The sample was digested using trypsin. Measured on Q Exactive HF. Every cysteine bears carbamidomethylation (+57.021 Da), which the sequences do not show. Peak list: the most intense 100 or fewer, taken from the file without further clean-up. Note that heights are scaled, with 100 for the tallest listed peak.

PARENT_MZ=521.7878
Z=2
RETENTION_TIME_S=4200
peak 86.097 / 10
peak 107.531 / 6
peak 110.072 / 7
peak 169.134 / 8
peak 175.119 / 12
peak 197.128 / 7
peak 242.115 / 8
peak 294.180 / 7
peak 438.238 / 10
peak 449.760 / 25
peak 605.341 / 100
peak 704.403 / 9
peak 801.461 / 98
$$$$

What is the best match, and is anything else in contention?
SGPPVPFSVR (prob. 0.99)

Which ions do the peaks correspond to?
PV-28 internal at 169.134, y1 at 175.119, PV internal at 197.128, b3 at 242.115, PPV internal at 294.180, b5 at 438.238, y8^2+ at 449.760, y5 at 605.341, y6 at 704.403, y7 at 801.461